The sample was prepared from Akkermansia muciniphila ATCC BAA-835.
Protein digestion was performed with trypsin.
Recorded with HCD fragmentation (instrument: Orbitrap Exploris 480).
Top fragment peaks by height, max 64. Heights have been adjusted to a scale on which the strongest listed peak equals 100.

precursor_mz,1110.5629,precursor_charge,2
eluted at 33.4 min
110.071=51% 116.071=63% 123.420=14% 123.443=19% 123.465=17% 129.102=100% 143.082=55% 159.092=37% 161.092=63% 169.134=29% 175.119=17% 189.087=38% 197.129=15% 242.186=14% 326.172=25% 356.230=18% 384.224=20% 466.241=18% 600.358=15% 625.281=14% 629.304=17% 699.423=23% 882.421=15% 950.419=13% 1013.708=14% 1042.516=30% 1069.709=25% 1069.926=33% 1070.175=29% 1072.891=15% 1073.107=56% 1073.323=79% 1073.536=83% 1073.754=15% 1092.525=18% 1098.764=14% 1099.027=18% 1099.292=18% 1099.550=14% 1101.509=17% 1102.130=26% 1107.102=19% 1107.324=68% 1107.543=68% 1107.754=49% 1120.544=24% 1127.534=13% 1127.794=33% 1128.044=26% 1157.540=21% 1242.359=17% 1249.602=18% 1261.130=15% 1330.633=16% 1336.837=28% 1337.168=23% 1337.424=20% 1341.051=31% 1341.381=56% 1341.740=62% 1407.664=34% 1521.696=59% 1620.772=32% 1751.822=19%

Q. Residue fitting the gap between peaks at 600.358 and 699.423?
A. The difference is 99.065, which corresponds to valine (V), residue mass 99.068.

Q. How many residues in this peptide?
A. The peptide has 20 residues.

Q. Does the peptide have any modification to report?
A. Modifications to report: none.

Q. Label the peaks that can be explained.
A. 1521.70 (y14), 1407.66 (y13), 1620.77 (y15), 1120.54 (y10), 699.42 (b6), 1751.82 (y16), 356.23 (b3), 1249.60 (y11), 466.24 (y4), 629.30 (y5), 175.12 (y1), 600.36 (b5), 242.19 (b2)

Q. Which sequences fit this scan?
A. {"IKNLMVNGTEGGYTLYFGSR": "99%"}

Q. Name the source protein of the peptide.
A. Aconitate hydratase (Amuc_0904, B2UQK1), residues 737 to 756.

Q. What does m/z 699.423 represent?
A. m/z 699.423 = b6; the first 6 residues (IKNLMV), charge 1+.

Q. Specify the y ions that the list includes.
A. y1, y4, y5, y10, y11, y13, y14, y15 and y16.

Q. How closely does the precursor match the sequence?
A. Against the calculated m/z of 1110.5595, the error is +3.0 ppm.